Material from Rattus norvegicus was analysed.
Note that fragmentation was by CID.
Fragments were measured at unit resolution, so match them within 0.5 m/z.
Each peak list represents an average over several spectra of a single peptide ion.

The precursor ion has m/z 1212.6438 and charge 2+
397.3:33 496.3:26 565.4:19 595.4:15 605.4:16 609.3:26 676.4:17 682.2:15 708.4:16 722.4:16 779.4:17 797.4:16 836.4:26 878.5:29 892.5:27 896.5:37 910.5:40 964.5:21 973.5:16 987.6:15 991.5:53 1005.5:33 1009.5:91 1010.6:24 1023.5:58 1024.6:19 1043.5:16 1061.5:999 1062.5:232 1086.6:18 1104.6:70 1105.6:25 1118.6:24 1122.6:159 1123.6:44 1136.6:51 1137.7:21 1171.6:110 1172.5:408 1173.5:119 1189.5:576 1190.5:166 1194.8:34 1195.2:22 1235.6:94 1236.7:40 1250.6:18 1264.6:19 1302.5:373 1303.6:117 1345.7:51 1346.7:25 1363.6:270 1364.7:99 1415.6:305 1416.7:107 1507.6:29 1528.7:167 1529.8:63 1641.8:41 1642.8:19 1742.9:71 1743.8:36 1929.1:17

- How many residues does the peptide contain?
  22 residues.

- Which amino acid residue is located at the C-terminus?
  Arginine, R.

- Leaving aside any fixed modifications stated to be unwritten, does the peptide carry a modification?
  Yes, the peptide has carbamidomethylation on C16.

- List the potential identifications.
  {"VPLGESVTLLLIQPQC[+57.0215]ASDLDR": "firm"}

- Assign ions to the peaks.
  496.3 b5, 836.4 y7, 878.5 b9-18, 896.5 b9, 964.5 y8, 991.5 b10-18, 1009.5 b10, 1010.6 b10 iso1, 1061.5 y9, 1062.5 y9 iso1, 1104.6 b11-18, 1105.6 b11-18 iso1, 1122.6 b11, 1123.6 b11 iso1, 1172.5 y10-17, 1173.5 y10-17 iso1, 1189.5 y10, 1190.5 y10 iso1, 1235.6 b12, 1236.7 b12 iso1, 1302.5 y11, 1303.6 y11 iso1, 1345.7 b13-18, 1363.6 b13, 1364.7 b13 iso1, 1415.6 y12, 1416.7 y12 iso1, 1528.7 y13, 1529.8 y13 iso1, 1641.8 y14, 1642.8 y14 iso1, 1742.9 y15, 1743.8 y15 iso1